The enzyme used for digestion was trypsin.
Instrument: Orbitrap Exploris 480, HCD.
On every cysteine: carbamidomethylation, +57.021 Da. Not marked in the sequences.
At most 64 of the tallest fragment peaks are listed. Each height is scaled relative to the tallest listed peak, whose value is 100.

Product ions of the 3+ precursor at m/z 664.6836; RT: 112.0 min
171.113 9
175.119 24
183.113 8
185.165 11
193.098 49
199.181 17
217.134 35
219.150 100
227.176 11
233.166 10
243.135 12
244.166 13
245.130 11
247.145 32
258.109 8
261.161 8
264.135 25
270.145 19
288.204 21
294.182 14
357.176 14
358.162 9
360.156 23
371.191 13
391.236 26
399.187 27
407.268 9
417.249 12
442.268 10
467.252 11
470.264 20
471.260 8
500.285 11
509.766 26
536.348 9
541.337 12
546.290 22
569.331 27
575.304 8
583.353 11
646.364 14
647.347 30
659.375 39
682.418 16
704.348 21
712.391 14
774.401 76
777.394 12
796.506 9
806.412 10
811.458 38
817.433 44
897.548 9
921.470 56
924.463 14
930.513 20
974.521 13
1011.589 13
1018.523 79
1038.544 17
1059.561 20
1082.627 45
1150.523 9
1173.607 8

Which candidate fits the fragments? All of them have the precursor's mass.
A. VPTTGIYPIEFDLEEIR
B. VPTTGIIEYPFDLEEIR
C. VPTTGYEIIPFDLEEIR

B - VPTTGIIEYPFDLEEIR.

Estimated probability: 0.99
Ions assigned: {"y1": 175.119, "y2": 288.204, "y3": 417.249, "y4": 546.290, "y5": 659.375, "y6": 774.401, "y7": 921.470, "y8": 1018.523, "y8²⁺": 509.766, "b6": 569.331, "b7": 682.418, "b8": 811.458, "b9": 974.521, "a6": 541.337, "int PTTG": 357.176, "int DLE": 358.162, "int PFD": 360.156, "int PTTGI": 470.264}